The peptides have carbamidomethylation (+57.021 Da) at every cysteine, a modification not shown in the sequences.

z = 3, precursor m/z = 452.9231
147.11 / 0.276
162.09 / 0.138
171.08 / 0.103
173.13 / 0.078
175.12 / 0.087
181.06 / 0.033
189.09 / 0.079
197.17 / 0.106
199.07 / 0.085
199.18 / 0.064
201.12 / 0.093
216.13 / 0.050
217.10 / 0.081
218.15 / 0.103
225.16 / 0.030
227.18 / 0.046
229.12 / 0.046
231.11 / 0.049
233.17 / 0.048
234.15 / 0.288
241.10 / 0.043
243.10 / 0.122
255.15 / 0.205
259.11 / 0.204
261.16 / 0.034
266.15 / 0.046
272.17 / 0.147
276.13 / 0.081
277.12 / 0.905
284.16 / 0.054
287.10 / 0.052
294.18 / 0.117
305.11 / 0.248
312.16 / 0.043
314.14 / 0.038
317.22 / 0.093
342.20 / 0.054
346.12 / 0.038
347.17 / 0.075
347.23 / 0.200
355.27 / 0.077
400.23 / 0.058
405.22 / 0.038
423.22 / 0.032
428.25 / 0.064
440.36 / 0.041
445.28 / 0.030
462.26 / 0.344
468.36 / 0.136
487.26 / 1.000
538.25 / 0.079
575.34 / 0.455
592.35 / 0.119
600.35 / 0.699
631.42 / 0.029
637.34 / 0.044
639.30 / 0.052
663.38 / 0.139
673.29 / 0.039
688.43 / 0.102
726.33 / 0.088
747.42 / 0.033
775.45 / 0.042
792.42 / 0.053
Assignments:
147.11	y1
225.16	b2-NH3
294.18	y2
355.27	b3
405.22	y3-H2O
423.22	y3
440.36	a4
468.36	b4
538.25	y4
631.42	b5
639.30	y5
726.33	y6
Best candidate: KLILYSTDEFK - fairly high
Modified residues: none | Elemental formula: C64H101N13O19 | Calculated mass: 1355.7337 Da | Mass error: +10.2 ppm | Matched intensity: 12% | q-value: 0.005 | Taxon: Bombyx mori | Precursor neutral mass: 1355.747 Da | Order not shown by the fragments: K1-I3

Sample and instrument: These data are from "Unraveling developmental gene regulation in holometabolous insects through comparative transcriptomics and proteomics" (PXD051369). Source species: Bombyx mori. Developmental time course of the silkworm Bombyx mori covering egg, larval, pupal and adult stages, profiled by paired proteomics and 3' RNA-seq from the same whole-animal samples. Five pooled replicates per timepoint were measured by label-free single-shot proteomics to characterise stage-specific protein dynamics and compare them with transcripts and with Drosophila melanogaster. The digest was prepared with trypsin. Fragmentation was carried out by HCD, with Orbitrap Exploris 480 as the instrument.